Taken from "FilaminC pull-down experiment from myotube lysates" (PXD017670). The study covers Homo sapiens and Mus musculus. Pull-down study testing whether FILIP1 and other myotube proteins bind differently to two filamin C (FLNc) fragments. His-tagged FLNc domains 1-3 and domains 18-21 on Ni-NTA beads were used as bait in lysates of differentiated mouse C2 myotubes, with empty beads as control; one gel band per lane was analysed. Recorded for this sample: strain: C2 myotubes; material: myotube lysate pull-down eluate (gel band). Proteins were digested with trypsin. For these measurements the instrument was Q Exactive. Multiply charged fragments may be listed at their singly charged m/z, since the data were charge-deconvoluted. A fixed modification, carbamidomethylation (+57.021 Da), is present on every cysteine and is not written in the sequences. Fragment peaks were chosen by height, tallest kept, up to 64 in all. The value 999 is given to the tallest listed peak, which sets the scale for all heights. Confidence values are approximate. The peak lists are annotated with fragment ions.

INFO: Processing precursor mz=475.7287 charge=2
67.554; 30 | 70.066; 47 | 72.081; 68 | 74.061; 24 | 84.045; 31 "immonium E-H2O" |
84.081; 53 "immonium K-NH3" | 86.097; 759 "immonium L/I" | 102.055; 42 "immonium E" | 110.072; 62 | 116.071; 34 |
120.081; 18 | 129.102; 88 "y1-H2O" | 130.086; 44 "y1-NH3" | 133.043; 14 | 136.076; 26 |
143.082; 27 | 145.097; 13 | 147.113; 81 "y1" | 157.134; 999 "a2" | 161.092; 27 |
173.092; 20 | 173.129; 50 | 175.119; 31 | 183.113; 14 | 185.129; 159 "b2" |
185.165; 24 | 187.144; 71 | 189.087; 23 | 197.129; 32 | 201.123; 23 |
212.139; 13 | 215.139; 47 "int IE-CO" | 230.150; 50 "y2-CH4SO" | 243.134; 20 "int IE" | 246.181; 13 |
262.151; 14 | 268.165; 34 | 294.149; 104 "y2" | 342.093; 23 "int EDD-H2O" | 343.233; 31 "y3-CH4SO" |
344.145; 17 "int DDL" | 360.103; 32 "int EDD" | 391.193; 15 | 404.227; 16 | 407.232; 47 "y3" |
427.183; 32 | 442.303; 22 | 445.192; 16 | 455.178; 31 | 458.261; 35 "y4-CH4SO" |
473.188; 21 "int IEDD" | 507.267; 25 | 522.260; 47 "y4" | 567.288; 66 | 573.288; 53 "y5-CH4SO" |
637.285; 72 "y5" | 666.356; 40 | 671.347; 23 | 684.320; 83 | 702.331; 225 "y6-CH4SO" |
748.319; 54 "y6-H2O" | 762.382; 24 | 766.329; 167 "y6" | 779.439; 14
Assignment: AIEDDLM[+15.9949]K (confidence 99%)
Molecular formula: C39H67N9O16S
Calculated mass: 949.4426 Da
Intensity explained: 74%
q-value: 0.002
Precursor neutral mass: 949.443 Da
Order not shown by the fragments: A1-I2